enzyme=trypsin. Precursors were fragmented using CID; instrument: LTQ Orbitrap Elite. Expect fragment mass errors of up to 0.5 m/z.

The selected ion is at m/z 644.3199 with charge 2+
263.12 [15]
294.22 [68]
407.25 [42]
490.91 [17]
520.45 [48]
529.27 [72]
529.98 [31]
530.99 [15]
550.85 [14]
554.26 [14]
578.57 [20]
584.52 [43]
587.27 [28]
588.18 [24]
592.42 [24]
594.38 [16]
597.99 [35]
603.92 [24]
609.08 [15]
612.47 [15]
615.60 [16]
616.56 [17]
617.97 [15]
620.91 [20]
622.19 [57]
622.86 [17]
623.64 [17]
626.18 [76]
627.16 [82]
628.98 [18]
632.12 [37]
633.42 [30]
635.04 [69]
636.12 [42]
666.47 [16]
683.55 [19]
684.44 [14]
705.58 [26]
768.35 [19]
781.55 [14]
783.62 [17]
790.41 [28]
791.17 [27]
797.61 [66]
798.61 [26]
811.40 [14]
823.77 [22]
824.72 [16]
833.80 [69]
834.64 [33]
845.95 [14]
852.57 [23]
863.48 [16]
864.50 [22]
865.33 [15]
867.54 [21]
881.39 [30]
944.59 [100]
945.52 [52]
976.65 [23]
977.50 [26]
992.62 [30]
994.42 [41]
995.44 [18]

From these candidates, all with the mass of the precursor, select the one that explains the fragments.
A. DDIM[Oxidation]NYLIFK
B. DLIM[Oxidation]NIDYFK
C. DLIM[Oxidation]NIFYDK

Best fit: A
The b and y ions that match come to 12 for A, 4 for B and 3 for C.

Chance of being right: 0.99
Fragment assignments: 294.22 = y2 | 407.25 = y3 | 520.45 = y4 | 683.55 = y5 | 797.61 = y6 | 944.59 = y7 | 529.27 = y8++ | 768.35 = b6 | 881.39 = b7 | 994.42 = b8 | 863.48 = b7-H2O | 977.50 = b8-NH3 | 635.04 = precursor-H2O++ | 798.61 = y6 iso1 | 945.52 = y7 iso1 | 995.44 = b8 iso1